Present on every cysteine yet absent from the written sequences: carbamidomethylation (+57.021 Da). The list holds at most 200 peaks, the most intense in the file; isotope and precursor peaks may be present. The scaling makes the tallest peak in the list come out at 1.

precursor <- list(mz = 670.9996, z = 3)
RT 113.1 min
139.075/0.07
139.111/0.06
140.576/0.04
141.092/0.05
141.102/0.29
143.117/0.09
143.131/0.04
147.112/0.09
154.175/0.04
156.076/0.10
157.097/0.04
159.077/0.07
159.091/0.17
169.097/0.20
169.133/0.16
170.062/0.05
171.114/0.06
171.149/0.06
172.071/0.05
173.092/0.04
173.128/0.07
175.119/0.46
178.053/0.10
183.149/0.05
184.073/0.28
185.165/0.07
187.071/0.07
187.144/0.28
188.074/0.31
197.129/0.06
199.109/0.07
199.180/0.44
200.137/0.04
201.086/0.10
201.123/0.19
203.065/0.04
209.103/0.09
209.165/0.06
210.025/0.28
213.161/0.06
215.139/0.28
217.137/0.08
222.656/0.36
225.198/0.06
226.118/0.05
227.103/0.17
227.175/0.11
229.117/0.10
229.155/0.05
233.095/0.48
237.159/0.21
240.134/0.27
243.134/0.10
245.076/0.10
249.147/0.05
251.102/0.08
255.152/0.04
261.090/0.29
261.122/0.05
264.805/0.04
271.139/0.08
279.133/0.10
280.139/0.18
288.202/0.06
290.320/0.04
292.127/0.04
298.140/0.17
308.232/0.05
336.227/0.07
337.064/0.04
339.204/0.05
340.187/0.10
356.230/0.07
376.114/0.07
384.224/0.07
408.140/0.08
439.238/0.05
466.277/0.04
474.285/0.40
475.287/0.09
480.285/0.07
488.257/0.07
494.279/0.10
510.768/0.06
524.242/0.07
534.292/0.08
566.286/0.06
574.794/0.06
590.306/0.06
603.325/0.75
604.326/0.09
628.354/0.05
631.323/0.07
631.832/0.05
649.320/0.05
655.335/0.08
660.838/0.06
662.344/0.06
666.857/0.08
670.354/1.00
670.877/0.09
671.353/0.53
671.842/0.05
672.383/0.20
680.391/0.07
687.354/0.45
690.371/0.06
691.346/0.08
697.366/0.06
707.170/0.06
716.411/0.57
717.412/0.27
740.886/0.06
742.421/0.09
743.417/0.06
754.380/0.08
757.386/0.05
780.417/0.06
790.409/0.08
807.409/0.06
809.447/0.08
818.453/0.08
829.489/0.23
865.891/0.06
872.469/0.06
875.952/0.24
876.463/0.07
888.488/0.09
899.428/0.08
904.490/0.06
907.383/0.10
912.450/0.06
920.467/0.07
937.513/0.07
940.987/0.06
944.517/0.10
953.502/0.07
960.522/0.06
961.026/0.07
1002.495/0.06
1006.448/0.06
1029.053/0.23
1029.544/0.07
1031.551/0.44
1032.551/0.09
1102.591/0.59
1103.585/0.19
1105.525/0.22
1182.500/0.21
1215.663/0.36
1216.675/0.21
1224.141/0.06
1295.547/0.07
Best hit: MEDYEKLASDLLEWIR 99%
Mods: none
Mass error: +0.1 ppm
Share of listed intensity explained: 33%
Backbone bonds with an ion: 12 of 15
Order not fixed by the main ion series: M1-E2, Y4-K6
Identified fragments: 159.091 -> imm(W), 175.119 -> y1, 233.095 -> a2, 261.090 -> b2, 288.202 -> y2, 376.114 -> b3, 408.140 -> EDY internal, 474.285 -> y3, 475.287 -> y3 M+1, 534.292 -> YEKL internal, 603.325 -> y4, 604.326 -> y4 M+1, 716.411 -> y5, 717.412 -> y5 M+1, 809.447 -> y13-H2O^2, 818.453 -> y13^2, 829.489 -> y6, 875.952 -> y14^2, 944.517 -> y7, 1031.551 -> y8, 1032.551 -> y8 M+1, 1102.591 -> y9, 1103.585 -> y9 M+1, 1182.500 -> b10, 1215.663 -> y10, 1216.675 -> y10 M+1

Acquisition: organism=Homo sapiens. The sample: material: lung tissue; clinical group: adjacent non-malignant lung tissue; method: nanoLC-MS/MS, Q Exactive Plus, data-dependent, label-free. Fragmentation mode: HCD.